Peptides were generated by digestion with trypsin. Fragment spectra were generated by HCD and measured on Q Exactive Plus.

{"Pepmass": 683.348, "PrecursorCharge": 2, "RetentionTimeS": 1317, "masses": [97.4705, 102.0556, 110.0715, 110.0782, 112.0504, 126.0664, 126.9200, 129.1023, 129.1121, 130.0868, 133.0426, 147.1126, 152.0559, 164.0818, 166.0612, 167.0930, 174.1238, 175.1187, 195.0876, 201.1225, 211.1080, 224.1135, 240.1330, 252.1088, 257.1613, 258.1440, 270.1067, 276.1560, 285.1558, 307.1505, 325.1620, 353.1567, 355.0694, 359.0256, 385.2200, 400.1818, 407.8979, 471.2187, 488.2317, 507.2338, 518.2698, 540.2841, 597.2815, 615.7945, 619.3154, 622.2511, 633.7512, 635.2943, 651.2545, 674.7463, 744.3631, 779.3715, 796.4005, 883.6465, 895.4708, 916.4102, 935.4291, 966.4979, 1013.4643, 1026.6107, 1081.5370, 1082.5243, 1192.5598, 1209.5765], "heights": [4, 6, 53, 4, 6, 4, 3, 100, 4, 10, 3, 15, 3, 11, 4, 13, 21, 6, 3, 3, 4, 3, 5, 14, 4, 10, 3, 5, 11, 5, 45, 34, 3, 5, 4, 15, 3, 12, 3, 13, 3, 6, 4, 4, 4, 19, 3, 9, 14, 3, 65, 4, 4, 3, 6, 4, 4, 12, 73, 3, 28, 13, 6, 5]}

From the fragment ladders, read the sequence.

Converting the precursor at m/z 683.348 (2+) to neutral mass gives 1364.681 Da.

y series (read from the C-terminus; start 19.018, water plus a proton):
y1 147.1126: +128.0948 = K
y(n) 540.2841: +393.1715 = an unassigned stretch
y(n) 796.4005: +256.1164 = perhaps Q + Q
y(n) 895.4708: +99.0703 = V
y(n) 966.4979: +71.0271 = A
y(n) 1081.5370: +115.0391 = D
y(n) 1209.5765: +128.0395 = Q
Mass difference, last y ion to MH+: 156.11 = V with the terminal +57.02

The b ions, taken from the N-terminus, build up from a proton (1.007):
b2 285.1558: +284.1485 = a gap that could be Q + R
b3 400.1818: +115.0260 = D
b4 471.2187: +71.0369 = A

Result: [+57.0215]-VQDAV<256.1164><393.1715>K, incomplete where a mass is shown.

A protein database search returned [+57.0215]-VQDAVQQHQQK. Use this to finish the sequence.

256.1164: QQ, 256.117 by calculation
393.1715: HQQ, 393.176 by calculation
Peptide mass: 1364.680 Da (calculated).

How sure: 90%
Ion assignments:
a1	129.1023
imm(H)	110.0715
y9	1081.5370
y1	147.1126
b3	400.1818
y8	966.4979
b4	471.2187
b2	285.1558
y1-NH3	130.0868
y2-NH3	258.1440
y7	895.4708
y10-NH3	1192.5598
y4	540.2841
y10	1209.5765
y3-H2O	385.2200
y6	796.4005
a2	257.1613
y6-NH3	779.3715